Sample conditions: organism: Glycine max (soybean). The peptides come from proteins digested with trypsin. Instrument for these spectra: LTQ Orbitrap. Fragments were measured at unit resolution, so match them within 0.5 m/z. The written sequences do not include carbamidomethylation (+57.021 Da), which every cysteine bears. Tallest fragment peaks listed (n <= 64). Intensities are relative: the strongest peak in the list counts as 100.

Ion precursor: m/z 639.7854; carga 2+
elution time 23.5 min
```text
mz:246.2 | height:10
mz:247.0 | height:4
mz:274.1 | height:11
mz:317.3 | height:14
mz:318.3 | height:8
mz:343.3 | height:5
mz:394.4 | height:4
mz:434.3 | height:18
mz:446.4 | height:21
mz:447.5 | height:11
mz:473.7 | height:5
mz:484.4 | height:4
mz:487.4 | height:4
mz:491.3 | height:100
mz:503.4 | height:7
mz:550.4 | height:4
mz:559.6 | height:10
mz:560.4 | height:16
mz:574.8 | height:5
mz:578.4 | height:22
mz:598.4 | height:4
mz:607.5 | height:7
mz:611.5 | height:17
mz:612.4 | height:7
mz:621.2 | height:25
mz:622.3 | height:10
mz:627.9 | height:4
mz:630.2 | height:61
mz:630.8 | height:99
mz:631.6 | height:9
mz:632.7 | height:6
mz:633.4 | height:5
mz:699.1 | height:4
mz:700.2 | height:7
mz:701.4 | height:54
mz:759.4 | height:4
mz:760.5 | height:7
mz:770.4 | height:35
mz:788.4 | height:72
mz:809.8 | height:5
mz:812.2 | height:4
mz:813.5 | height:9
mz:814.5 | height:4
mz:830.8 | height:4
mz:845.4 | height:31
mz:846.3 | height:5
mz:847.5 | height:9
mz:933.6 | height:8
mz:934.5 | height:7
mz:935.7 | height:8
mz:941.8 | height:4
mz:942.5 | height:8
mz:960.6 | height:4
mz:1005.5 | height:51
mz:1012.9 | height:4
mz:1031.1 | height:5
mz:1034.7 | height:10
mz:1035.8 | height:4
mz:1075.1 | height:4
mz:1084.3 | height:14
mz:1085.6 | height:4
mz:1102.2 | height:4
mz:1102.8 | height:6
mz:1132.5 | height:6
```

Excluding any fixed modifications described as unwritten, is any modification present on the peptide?
No reportable modification.

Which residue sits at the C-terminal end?
K (lysine).

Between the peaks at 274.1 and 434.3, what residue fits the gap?
For a gap of 160.2, the match is cysteine (C) with carbamidomethylation, with residue mass 160.0.

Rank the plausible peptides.
CLCGSPLPSCK
Match confidence: secure, 99%
Close rivals: none

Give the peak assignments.
394.4: y3; 491.3: y4; 701.4: y6; 788.4: y7; 845.4: y8; 1005.5: y9; 503.4: y9++; 274.1: b2; 434.3: b3; 578.4: b5; 1132.5: b10; 770.4: b7-H2O; 246.2: a2; 630.8: precursor-H2O++; 846.3: y8 isotope

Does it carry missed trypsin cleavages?
Zero missed sites.

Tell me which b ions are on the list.
b2, b3, b5 and b10.

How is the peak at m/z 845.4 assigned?
The annotation at m/z 845.4 is y8, which stands for the last 8 residues (GSPLPSCK), charge 1+.